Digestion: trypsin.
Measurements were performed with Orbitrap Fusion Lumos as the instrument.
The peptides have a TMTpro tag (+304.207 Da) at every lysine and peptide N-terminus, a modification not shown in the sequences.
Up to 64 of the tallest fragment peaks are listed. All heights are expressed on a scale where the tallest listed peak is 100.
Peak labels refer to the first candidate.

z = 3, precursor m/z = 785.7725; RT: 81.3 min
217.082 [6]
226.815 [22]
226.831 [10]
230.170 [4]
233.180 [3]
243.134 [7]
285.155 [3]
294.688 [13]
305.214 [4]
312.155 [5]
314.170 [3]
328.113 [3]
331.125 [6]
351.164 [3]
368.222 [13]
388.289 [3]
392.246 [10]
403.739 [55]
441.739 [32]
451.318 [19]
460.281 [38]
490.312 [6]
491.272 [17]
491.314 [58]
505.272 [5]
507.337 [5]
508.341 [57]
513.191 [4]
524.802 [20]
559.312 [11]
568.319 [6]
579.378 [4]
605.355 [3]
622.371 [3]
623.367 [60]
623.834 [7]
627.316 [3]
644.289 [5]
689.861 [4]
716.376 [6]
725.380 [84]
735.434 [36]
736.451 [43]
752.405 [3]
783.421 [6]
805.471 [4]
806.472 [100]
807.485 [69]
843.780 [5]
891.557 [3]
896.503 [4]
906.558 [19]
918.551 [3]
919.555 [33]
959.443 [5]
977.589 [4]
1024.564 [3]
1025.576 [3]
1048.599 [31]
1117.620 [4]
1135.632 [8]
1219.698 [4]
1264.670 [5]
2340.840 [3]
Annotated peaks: 451.318 -> y1 +K | 508.341 -> y2 +G | 623.367 -> y3 +N(+0.98) | 736.451 -> y4 +L | 807.485 -> y5 +A | 906.558 -> y6 +V | 977.589 -> y7 +A | 392.246 -> b1 +S | 491.314 -> b2 +V | 735.434 -> b4 +PF | 806.472 -> b5 +A | 919.555 -> b6 +L | 1048.599 -> b7 +E | 1135.632 -> b8 +S | 1264.670 -> b9 +E | 605.355 -> y3-H2O | 1117.620 -> b8-H2O | 891.557 -> a6 | 217.082 -> internal ES | 243.134 -> internal LE | 285.155 -> internal NAV | 314.170 -> internal ALE | 331.125 -> internal SEN | 305.214 -> cleaved tag
Possible sequences:
* SVPFALESENAVALN(+0.98)GK (almost certain)
PTMs: deamidation on N15
Theoretical neutral mass: 2354.2979 Da
Error: -0.9 ppm
Explained intensity: 58%
Protein's organism: Bdellovibrio bacteriovorus
Neutral mass: 2354.296 Da